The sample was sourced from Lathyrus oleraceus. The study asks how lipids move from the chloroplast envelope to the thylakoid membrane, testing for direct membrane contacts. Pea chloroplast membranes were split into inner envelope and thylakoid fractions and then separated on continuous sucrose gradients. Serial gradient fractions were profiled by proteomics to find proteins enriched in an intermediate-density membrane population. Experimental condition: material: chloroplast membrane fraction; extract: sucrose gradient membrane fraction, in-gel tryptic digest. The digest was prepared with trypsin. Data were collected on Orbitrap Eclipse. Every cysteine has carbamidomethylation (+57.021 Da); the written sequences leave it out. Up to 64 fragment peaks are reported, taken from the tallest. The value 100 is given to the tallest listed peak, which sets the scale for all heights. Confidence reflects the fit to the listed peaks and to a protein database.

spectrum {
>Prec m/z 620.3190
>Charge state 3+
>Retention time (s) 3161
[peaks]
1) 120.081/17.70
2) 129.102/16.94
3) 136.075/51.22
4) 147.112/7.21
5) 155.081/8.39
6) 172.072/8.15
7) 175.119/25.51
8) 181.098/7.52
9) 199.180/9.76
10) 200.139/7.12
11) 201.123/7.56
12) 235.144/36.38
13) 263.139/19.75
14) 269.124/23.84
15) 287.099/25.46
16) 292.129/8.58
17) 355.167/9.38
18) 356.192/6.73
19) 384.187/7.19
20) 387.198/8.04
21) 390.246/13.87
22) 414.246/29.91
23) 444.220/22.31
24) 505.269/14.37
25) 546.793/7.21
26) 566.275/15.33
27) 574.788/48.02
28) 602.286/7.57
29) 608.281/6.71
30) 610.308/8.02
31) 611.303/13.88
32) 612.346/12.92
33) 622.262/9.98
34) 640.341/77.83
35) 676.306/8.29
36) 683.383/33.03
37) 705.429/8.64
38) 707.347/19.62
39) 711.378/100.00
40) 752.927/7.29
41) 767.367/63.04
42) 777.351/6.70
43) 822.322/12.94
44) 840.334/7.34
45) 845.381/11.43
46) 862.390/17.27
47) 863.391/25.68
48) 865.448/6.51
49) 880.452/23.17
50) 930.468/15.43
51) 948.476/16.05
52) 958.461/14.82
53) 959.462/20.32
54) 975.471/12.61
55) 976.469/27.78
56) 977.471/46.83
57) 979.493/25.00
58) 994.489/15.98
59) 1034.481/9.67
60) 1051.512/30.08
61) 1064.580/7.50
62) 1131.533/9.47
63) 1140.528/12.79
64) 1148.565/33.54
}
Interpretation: RSGLPEAPGNLFDDSKR, probability 99%
Modifications: none
Chemical formula: C79H127N25O27
Monoisotopic mass: 1857.9333 Da
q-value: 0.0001
From protein: Uncharacterized protein (KIW84_053784, A0A9D5AH90)
Position in protein: 167-183
Measured neutral mass: 1857.935 Da
Order taken from the database: R1-L4, P5-E6, F12-D13, S15-K16
Peak annotations:
- immonium F, 120.081
- PG internal, 155.081
- GN internal, 172.072
- y1, 175.119
- PGN internal, 269.124
- b7^2, 356.192
- y6^2, 384.187
- y3, 390.246
- b4, 414.246
- y4, 505.269
- b11^2, 546.793
- y10-17^2, 566.275
- y10^2, 574.788
- y5-18, 602.286
- y11^2, 610.308
- a6, 612.346
- b6, 640.341
- a7, 683.383
- b7, 711.378
- y6, 767.367
- b9, 865.448
- y7, 880.452
- y8-17, 977.471
- b10, 979.493
- y8, 994.489
- y9-17, 1034.481
- y9, 1051.512
- y10-17, 1131.533
- y10, 1148.565